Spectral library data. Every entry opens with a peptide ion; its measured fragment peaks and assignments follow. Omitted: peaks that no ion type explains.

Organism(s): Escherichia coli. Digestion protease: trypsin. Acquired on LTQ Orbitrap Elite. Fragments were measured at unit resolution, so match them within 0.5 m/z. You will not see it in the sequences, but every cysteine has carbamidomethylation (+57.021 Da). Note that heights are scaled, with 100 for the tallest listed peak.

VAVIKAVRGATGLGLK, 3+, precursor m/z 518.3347
171.01, 5 (b(2))
270.10, 11 (b(3))
461.84, 100 (y(14)^3+)
485.52, 58 (y(15)^3+)
487.31, 12 (y(5))
493.39, 12 (b(5)-18)
586.20, 45 (y(12)^2+)
588.46, 4 (y(6))
642.45, 54 (y(13)^2+)
691.94, 43 (y(14)^2+)
704.40, 23 (b(15)^2+)
716.45, 4 (y(8))
727.72, 9 (y(15)^2+)
Confidence: 99%

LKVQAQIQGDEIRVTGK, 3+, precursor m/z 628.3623
337.17, 15 (y(6)^2+)
341.18, 5 (b(3))
560.35, 9 (y(5))
591.03, 26 (y(16)^3+)
608.59, 4 (y(11)^2+)
672.68, 15 (y(12)^2+)
708.32, 15 (y(13)^2+)
771.92, 31 (y(14)^2+)
790.04, 3 (b(14)^2+)
821.51, 100 (y(15)^2+)
974.50, 9 (y(9))
1081.56, 2 (b(10))
1085.54, 9 (y(10)-17)
1102.55, 6 (y(10))
Confidence: 99%